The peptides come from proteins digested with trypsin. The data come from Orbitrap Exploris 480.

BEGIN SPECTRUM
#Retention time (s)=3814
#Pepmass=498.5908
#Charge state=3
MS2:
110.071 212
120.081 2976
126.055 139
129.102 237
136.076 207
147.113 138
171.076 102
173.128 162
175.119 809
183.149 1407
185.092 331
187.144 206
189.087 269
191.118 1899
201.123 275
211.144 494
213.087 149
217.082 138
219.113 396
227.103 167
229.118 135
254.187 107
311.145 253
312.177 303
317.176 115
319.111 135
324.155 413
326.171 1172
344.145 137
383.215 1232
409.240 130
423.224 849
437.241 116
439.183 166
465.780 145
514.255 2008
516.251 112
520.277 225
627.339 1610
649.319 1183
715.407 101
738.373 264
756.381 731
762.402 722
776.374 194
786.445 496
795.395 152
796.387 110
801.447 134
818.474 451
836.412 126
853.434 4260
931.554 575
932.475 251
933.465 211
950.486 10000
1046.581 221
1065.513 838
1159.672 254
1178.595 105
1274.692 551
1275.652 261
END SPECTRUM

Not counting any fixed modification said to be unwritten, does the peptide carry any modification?
No, nothing to report.

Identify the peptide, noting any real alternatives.
AFPLDPPELMAHR
Assignment confidence: secure

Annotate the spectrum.
immonium H: 110.071
immonium F: 120.081
y1: 175.119
internal-PL-CO: 183.149
internal-DP-CO: 185.092
a2: 191.118
internal-LD-CO: 201.123
internal-PL: 211.144
internal-DP: 213.087
b2: 219.113
internal-PE: 227.103
internal-LD: 229.118
y2: 312.177
internal-PPE: 324.155
internal-PLD: 326.171
y3: 383.215
internal-PLDP: 423.224
internal-PPEL: 437.241
internal-DPPE: 439.183
y4: 514.255
internal-PLDPP: 520.277
y5: 627.339
internal-PLDPPE: 649.319
y6: 756.381
y7-NH3: 836.412
y7: 853.434
y8-H2O: 932.475
y8-NH3: 933.465
y8: 950.486
y9: 1065.513
y10: 1178.595
y11: 1275.652

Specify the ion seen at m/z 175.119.
The ion y1 accounts for m/z 175.119: the last residue (R), charge 1+.

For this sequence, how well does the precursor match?
A theoretical m/z of 498.5905 puts the error at +0.6 ppm.